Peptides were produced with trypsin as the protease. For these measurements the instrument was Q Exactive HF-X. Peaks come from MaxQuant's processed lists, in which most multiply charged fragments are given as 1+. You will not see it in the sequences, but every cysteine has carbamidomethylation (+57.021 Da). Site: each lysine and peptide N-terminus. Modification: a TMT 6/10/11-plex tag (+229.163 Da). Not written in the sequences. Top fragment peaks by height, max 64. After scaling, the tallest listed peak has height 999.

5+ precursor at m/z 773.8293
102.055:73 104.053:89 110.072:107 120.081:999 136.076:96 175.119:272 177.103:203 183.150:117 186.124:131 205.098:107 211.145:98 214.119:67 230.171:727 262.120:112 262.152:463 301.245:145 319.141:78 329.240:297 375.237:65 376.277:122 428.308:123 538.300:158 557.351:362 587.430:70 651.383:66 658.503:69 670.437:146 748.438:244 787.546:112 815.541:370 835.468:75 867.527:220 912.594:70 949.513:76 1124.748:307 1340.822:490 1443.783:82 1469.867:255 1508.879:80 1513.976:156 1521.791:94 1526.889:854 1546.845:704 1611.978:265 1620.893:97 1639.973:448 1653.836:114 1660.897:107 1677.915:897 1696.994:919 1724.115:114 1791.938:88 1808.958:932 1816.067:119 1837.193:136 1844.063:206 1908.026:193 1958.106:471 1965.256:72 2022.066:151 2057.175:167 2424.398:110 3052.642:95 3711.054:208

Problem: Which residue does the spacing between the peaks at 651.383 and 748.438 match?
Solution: Gap: 97.055 | Match: proline (P) | Residue mass: 97.053

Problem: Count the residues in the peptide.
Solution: 29 residues.

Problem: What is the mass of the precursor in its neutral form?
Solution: The m/z less the proton mass (1.00728), all multiplied by 5, is 3864.110 Da.

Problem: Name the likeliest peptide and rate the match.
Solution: VVELPKTDEGLGFNVMGGKEQNSPIYISR
How sure: secure
Competing matches: nothing close

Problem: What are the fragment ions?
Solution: F immonium 120.081, y14 1808.958, b12 1696.994, y13 1677.915, b10 1526.889, tag ion 230.171, y11-NH3 1546.845, b8 1340.822, b14 1958.106, y2 262.152, b11 1639.973, b3 557.351, b6 1124.748, b1 329.240, y1 175.119, a11 1611.978, b9 1469.867, y6 748.438, b13 1844.063, int(GF-CO) 177.103, y15 1908.026, b15 2057.175, y4 538.300, y16 2022.066, b4 670.437, a1 301.245, int(NV-CO) 186.124, b2 428.308, a13 1816.067, int(LP-CO) 183.150, int(FN) 262.120, int(GF) 205.098, y13-NH3 1660.897, int(LP) 211.145, y12 1620.893, Y immonium 136.076, M immonium 104.053, y14-NH3 1791.938, b10-H2O 1508.879, int(GFN) 319.141, y8 949.513, y7 835.468, E immonium 102.055, int(NV) 214.119, y5 651.383, y3 375.237

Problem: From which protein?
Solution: Protein lin-7 homolog A (LIN7A, O14910), residues 108 to 136.

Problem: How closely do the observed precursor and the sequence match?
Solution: From the calculated m/z, 773.8286, an error of +1.0 ppm follows.

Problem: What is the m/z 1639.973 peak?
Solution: The annotation at m/z 1639.973 is b11, which stands for the first 11 residues (VVELPKTDEGL), charge 1+.